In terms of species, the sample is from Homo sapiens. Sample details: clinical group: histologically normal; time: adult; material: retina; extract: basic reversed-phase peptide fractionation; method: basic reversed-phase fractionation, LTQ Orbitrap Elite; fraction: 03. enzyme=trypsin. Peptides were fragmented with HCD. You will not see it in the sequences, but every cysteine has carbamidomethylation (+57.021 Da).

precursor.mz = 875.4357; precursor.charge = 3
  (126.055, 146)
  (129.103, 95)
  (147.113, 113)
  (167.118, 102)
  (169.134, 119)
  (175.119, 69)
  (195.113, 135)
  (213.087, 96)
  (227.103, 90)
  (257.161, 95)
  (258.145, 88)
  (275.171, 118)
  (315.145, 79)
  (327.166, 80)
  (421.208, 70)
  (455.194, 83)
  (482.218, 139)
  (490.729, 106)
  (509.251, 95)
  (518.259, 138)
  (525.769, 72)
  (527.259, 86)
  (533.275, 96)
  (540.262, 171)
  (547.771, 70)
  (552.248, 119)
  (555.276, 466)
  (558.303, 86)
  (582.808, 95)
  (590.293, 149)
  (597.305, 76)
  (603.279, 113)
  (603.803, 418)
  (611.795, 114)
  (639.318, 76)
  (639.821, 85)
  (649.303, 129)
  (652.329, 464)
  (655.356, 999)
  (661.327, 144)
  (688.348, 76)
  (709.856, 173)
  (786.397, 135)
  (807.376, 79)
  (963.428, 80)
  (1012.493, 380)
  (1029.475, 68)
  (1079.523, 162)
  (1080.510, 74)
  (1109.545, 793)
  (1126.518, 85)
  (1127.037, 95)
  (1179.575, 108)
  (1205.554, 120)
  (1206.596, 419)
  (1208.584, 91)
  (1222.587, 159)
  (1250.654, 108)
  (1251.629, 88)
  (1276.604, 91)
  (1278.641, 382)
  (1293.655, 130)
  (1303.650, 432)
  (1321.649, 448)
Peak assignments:
147.11: y1 +K
275.17: y2 +Q
558.30: y4 +PW
655.36: y5 +P
786.40: y6 +M
1012.49: y8 +PE
1109.55: y9 +P
555.28: y9(2+)
1206.60: y10 +P
603.80: y10(2+)
1303.65: y11 +P
652.33: y11(2+)
1079.52: b10
540.26: b10(2+)
1321.65: b12 +IE
661.33: b12(2+)
709.86: b13(2+) +P
129.10: y1-H2O
257.16: y2-H2O
258.15: y2-NH3
169.13: a2
1293.66: a12
167.12: internal PP-CO
195.11: internal PP
213.09: internal PD
227.10: internal EP
315.15: internal WQ
421.21: internal EPPP
455.19: internal PPEM
509.25: internal PPWQ
518.26: internal PPPPE
552.25: internal PPPEM
649.30: internal PPPPEM
Matches: {"VPDRGGRPN(deam)EIEPPPPEMPPWQK": 0.85, "something else": 0.15}
Mods: deamidation on N9
Precursor mass error: -0.0 ppm
Backbone bonds with an ion: 10 of 22